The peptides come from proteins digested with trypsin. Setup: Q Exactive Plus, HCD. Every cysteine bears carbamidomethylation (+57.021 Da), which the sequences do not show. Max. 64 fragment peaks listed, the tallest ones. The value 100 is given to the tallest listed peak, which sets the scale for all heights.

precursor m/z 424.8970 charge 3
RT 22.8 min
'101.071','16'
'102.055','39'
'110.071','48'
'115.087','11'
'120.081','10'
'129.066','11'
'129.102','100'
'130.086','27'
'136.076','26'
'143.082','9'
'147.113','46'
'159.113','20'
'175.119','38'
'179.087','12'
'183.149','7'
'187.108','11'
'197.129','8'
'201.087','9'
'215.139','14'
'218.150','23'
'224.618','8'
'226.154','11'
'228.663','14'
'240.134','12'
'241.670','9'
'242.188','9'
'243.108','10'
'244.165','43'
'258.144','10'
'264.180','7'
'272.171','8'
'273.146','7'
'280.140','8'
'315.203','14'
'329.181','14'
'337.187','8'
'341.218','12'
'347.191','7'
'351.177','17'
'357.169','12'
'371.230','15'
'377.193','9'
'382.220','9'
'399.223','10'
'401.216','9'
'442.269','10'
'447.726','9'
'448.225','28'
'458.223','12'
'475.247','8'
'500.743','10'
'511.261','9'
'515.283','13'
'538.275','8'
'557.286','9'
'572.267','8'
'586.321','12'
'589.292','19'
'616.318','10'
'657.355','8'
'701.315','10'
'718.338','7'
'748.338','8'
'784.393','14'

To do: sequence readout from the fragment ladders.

Precursor (3+) at m/z 424.8970: neutral mass 1271.669 Da.

y fragments, read from the C-terminus, starting with one water and one proton (19.018):
y1 147.113: +128.095 = K
y2 244.165: +97.052 = P
y3 315.203: +71.038 = A
y5 515.283: +200.080 = a gap that could be A + E
y6 586.321: +71.038 = A
y7 657.355: +71.034 = A
MH+ - last y ion: 615.32 = a stretch that the mass alone does not identify

b series, N-terminal end first, starting from the mass of a proton (1.007):
b2 143.082: +142.075 = a gap consistent with A + A
b3 280.140: +137.058 = H
b4 351.177: +71.037 = A
b5 448.225: +97.048 = P
b7 616.318: +168.093 = a gap that could be A + P

Partial sequence: <142.075>HAP<168.093>AA<200.080>APK.

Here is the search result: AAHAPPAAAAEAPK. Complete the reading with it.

142.075 Da is AA, whose residues add up to 142.074.
168.093 Da is PA, whose residues add up to 168.090.
200.080 Da is AE, whose residues add up to 200.080.
Whole peptide: calculated 1271.662 Da, measured 1271.669.

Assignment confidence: 99%
Peak assignments: 129.102 -> y1-H2O; 110.071 -> imm H; 147.113 -> y1; 244.165 -> y2; 102.055 -> imm E; 448.225 -> b5; 130.086 -> y1-NH3; 351.177 -> b4; 315.203 -> y3; 329.181 -> y7 2+; 515.283 -> y5; 586.321 -> y6; 240.134 -> internal PAA; 226.154 -> y2-H2O; 115.087 -> a2; 258.144 -> y5 2+; 616.318 -> b7; 557.286 -> y12-NH3 2+; 401.216 -> y13 3+; 143.082 -> b2; 377.193 -> internal AHAP; 657.355 -> y7; 224.618 -> b5 2+; 337.187 -> internal APPA; 280.140 -> b3; 273.146 -> b6 2+